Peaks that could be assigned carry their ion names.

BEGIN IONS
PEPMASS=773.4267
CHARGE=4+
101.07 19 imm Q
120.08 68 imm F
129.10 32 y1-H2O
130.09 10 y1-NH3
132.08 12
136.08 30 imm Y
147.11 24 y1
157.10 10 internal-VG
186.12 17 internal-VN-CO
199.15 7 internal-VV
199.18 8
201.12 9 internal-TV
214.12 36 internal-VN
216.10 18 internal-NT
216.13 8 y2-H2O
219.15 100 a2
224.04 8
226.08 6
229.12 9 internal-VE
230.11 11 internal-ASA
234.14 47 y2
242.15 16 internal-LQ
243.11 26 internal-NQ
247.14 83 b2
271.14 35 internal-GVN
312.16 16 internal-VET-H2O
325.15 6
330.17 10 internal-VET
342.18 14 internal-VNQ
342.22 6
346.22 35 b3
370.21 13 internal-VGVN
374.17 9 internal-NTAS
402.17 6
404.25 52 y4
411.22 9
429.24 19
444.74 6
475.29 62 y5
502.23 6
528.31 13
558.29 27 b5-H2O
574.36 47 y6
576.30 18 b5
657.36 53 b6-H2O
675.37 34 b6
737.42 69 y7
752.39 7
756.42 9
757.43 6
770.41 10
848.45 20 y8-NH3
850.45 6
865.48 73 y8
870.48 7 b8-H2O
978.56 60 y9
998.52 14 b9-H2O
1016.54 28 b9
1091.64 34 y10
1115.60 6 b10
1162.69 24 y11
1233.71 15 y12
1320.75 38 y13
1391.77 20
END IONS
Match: FVVETVVNQVGVNVNTASAALLQYVAGLSK (secure)
Elemental formula: C139H228N36O43
Precursor error: +0.5 ppm
Share of listed intensity explained: 89%
Backbone bonds with an ion: 18 of 29
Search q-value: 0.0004
Taxon: Bacillus subtilis

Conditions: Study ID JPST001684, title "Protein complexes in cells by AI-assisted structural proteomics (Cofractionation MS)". Origin (species): Bacillus subtilis subsp. subtilis str. 168. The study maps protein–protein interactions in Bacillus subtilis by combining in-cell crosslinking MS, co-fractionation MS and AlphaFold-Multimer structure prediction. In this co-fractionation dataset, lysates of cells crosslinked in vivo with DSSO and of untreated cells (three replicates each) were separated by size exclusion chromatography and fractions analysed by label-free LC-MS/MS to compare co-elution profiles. Conditions of this sample: strain: 168. Digestion was done with trypsin. Data were collected on Q Exactive.